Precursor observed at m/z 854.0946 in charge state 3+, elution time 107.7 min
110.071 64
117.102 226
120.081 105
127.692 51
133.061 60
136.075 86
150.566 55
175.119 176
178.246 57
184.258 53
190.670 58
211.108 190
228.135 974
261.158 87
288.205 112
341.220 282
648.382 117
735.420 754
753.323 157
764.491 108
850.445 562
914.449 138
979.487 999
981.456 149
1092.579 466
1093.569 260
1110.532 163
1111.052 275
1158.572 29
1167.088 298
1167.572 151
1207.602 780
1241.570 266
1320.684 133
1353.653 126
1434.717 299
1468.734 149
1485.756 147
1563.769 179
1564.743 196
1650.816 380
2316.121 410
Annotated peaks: 175.12 y1 +R | 288.21 y2 +L | 648.38 y5 +NFV | 735.42 y6 +S | 850.45 y7 +D | 979.49 y8 +E | 1092.58 y9 +L | 1207.60 y10 +D | 1320.68 y11 +L | 1434.72 y12 +N | 1563.77 y13 +E | 1650.82 y14 +S | 1110.53 y19²⁺ | 1167.09 y20²⁺ +L | 228.14 b2 +VQ | 341.22 b3 +L | 1468.73 b13 | 2316.12 y20-NH3 | 1158.57 y20-NH3²⁺ | 211.11 b2-NH3 | 110.07 imm(H) | 120.08 imm(F)
Proposed sequence: VQLFVEGHSENLDLEDSNFVLR 0.99
Modified residues: none; Formula: C113H174N30O38; Monoisotopic mass: 2559.2605 Da; Bond coverage: 14 of 21; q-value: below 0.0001; Neutral mass: 2559.262 Da; Order not shown by the fragments: V1-Q2, F4-H8, N18-V20

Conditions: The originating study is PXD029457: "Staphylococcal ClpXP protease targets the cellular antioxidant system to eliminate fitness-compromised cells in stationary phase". Sample source (organism): Staphylococcus aureus. 100 µg protein reduced (DTT), alkylated (iodoacetamide), trypsin digested, C18 cleaned; 500 ng on 50 cm PepMap C18 nanoLC, 155 min gradient; Orbitrap Fusion Lumos DDA, HCD, MS1 120k, MS2 30k. Digestion enzyme: trypsin. Spectra from Orbitrap Fusion Lumos.